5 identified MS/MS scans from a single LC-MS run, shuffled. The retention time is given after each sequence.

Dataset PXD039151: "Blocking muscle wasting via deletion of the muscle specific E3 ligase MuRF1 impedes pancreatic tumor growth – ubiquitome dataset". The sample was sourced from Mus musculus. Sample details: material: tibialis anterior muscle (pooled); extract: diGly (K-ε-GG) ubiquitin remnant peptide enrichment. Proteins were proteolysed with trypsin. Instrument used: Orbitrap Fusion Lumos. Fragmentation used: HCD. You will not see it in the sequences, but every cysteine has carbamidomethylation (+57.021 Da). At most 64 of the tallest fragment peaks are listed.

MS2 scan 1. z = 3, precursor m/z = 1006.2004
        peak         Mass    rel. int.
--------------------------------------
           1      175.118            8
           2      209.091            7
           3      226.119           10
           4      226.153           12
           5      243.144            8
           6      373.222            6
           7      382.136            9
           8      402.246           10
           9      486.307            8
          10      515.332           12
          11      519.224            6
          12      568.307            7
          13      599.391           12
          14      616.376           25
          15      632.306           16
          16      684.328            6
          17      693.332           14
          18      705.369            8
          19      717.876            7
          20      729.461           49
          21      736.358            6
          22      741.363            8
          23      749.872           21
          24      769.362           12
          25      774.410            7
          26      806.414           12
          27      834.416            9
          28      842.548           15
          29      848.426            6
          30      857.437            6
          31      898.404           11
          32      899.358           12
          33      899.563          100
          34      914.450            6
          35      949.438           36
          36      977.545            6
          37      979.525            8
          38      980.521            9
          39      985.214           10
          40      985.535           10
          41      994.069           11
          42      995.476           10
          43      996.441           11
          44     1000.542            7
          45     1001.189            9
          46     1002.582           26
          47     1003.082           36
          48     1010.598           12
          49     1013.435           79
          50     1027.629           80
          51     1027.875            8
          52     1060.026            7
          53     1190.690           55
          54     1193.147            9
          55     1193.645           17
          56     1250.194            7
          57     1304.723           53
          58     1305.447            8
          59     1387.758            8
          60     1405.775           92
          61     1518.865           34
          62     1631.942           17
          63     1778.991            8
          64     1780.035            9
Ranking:
#1 NKM[Oxidation]EIHEDPKFLITNYQGILTLNIR (99%)
Matched peaks:
m/z 175.12: y1
m/z 402.25: y3
m/z 515.33: y4
m/z 616.38: y5
m/z 729.46: y6
m/z 842.55: y7
m/z 899.56: y8
m/z 1027.63: y9
m/z 1190.69: y10
m/z 1304.72: y11
m/z 1405.78: y12
m/z 1518.87: y13
m/z 1631.94: y14
m/z 1778.99: y15
m/z 1002.58: y17^2+
m/z 1193.15: y20^2+
m/z 243.14: b2
m/z 519.22: b4
m/z 632.31: b5
m/z 769.36: b6
m/z 898.40: b7
m/z 1013.44: b8
m/z 693.33: b11^2+
m/z 749.87: b12^2+
m/z 806.41: b13^2+
m/z 995.48: b16^2+
m/z 1010.60: y9-NH3
m/z 994.07: y17-NH3^2+
m/z 226.12: b2-NH3
m/z 568.31: b5-CH4SO
m/z 705.37: b6-CH4SO
m/z 949.44: b8-CH4SO
m/z 684.33: b11-H2O^2+
m/z 741.36: b12-NH3^2+
m/z 848.43: b14-NH3^2+
m/z 1000.54: precursor-NH3^3+
m/z 226.15: internal PK
m/z 373.22: internal PKF
m/z 382.14: internal HED
m/z 486.31: internal PKFL
m/z 599.39: internal PKFLI
m/z 1003.08: y17^2+ isotope
m/z 1193.65: y20^2+ isotope
RT: 66.4 min

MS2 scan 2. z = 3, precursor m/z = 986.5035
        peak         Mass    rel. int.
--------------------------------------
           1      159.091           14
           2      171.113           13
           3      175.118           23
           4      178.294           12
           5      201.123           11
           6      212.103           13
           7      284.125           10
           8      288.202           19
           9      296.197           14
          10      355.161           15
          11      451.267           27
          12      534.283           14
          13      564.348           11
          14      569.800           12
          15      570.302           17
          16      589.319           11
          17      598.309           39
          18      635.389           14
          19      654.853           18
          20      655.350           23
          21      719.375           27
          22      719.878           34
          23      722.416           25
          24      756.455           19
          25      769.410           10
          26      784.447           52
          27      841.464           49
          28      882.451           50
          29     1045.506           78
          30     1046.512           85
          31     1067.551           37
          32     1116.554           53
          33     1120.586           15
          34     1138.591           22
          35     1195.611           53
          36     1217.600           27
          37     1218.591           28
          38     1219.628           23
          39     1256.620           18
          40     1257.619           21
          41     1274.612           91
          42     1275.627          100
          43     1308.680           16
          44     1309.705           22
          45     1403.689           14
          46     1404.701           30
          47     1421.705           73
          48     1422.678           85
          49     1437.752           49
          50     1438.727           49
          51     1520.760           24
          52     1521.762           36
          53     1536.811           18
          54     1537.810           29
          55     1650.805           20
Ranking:
#1 RLGFGGPVGPEAGLEVFGTAYCSALYLR (99%)
Matched peaks:
m/z 175.12: y1
m/z 288.20: y2
m/z 451.27: y3
m/z 564.35: y4
m/z 635.39: y5
m/z 722.42: y6
m/z 882.45: y7
m/z 1045.51: y8
m/z 1116.55: y9
m/z 1217.60: y10
m/z 1274.61: y11
m/z 1421.71: y12
m/z 1520.76: y13
m/z 784.45: b8
m/z 841.46: b9
m/z 1067.55: b11
m/z 534.28: b11^2+
m/z 1138.59: b12
m/z 569.80: b12^2+
m/z 1195.61: b13
m/z 598.31: b13^2+
m/z 1308.68: b14
m/z 654.85: b14^2+
m/z 1437.75: b15
m/z 719.38: b15^2+
m/z 1536.81: b16
m/z 1256.62: y11-H2O
m/z 1403.69: y12-H2O
m/z 1120.59: b12-H2O
m/z 589.32: b13-H2O^2+
m/z 171.11: internal LG
m/z 212.10: internal GGP
m/z 284.13: internal GPE
m/z 355.16: internal GPEA
m/z 655.35: b14^2+ isotope
m/z 719.88: b15^2+ isotope
m/z 1046.51: y8 isotope
m/z 1257.62: y11-H2O isotope
m/z 1521.76: y13 isotope
m/z 1537.81: b16 isotope
RT: 77.0 min

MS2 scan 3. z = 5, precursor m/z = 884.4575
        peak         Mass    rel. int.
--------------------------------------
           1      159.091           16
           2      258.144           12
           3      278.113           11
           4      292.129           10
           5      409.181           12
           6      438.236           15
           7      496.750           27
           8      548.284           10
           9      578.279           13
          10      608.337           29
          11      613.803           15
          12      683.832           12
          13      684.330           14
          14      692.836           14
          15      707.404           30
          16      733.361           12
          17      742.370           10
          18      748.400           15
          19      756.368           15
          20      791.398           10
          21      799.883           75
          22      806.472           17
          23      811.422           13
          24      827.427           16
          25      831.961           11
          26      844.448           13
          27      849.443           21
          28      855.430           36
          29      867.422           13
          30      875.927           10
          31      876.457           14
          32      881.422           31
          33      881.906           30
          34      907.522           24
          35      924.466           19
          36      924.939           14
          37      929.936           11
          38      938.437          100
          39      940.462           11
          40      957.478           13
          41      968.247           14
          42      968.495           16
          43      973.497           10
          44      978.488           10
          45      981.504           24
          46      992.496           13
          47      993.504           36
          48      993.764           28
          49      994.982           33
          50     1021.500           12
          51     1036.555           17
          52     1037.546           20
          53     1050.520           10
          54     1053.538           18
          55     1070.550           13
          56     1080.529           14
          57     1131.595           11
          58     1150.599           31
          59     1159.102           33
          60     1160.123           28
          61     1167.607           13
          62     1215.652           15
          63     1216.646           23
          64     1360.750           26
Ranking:
#1 AEAHFSLVHYAGTVDYNIIGWLDKNKDPLNETVVGLYQK (99%)
Matched peaks:
m/z 438.24: y3
m/z 608.34: y5
m/z 707.40: y6
m/z 806.47: y7
m/z 907.52: y8
m/z 1036.56: y9
m/z 1150.60: y10
m/z 1360.75: y12
m/z 1037.55: y18^2+
m/z 1159.10: y20^2+
m/z 1215.65: y21^2+
m/z 409.18: b4
m/z 756.37: b7
m/z 855.43: b8
m/z 992.50: b9
m/z 496.75: b9^2+
m/z 578.28: b10^2+
m/z 613.80: b11^2+
m/z 692.84: b13^2+
m/z 742.37: b14^2+
m/z 799.88: b15^2+
m/z 881.42: b16^2+
m/z 938.44: b17^2+
m/z 994.98: b18^2+
m/z 258.14: y2-NH3
m/z 683.83: b13-H2O^2+
m/z 733.36: b14-H2O^2+
m/z 929.94: b17-NH3^2+
m/z 278.11: internal YN
m/z 292.13: internal YQ
m/z 159.09: W immonium
m/z 684.33: b13-H2O^2+ isotope
RT: 80.3 min

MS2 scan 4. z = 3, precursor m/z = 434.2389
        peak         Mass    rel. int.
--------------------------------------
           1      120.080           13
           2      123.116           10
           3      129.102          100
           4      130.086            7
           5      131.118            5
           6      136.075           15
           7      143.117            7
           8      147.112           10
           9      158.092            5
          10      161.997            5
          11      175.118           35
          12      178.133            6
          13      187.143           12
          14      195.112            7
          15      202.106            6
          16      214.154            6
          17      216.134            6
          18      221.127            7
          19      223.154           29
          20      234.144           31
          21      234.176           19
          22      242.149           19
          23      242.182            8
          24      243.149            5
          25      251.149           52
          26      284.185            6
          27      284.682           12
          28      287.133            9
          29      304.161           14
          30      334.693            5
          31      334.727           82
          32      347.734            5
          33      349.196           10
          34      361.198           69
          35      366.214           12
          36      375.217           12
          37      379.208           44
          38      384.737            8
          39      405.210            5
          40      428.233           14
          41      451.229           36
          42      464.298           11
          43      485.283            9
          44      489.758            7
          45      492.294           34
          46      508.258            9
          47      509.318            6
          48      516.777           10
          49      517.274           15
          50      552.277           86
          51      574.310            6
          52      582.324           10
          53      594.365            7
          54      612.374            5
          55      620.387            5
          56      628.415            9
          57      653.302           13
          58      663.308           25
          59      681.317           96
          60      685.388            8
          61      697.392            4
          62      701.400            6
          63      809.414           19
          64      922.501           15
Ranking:
#1 HLQLKETFER (99%)
Matched peaks:
m/z 175.12: y1
m/z 304.16: y2
m/z 451.23: y3
m/z 552.28: y4
m/z 681.32: y5
m/z 809.41: y6
m/z 405.21: y6^2+
m/z 922.50: y7
m/z 582.32: y9^2+
m/z 251.15: b2
m/z 379.21: b3
m/z 492.29: b4
m/z 620.39: b5
m/z 375.22: b6^2+
m/z 158.09: y1-NH3
m/z 287.13: y2-NH3
m/z 663.31: y5-H2O
m/z 516.78: y8-H2O^2+
m/z 517.27: y8-NH3^2+
m/z 361.20: b3-H2O
m/z 366.21: b6-H2O^2+
m/z 223.15: a2
m/z 464.30: a4
m/z 428.23: precursor-H2O^3+
m/z 214.15: internal LQ-CO
m/z 242.15: internal LQ
m/z 120.08: F immonium
RT: 33.2 min

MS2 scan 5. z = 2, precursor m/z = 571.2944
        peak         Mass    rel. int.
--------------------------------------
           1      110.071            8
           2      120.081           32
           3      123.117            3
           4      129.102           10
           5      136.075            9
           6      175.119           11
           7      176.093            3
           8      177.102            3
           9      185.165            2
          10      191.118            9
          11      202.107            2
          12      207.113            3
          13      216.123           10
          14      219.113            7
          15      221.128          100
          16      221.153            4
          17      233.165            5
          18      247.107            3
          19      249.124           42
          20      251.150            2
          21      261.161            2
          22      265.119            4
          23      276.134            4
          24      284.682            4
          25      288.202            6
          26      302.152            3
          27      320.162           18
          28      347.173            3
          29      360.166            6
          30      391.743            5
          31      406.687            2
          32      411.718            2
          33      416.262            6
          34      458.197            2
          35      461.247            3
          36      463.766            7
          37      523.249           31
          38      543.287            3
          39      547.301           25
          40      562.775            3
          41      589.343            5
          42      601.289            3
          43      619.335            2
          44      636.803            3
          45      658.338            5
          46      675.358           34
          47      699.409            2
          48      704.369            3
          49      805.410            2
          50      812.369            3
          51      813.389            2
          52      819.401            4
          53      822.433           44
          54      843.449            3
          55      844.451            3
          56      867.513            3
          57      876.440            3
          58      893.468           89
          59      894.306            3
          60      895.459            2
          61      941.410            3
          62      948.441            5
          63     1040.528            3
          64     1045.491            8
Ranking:
#1 TFAFQMQIR (99%)
Matched peaks:
m/z 175.12: y1
m/z 288.20: y2
m/z 416.26: y3
m/z 547.30: y4
m/z 675.36: y5
m/z 822.43: y6
m/z 411.72: y6^2+
m/z 893.47: y7
m/z 1040.53: y8
m/z 249.12: b2
m/z 320.16: b3
m/z 658.34: y5-NH3
m/z 805.41: y6-NH3
m/z 876.44: y7-NH3
m/z 302.15: b3-H2O
m/z 221.13: a2
m/z 562.78: precursor-NH3^2+
m/z 191.12: internal FA-CO
m/z 219.11: internal FA
m/z 276.13: internal FQ
m/z 347.17: internal AFQ
m/z 120.08: F immonium
RT: 57.0 min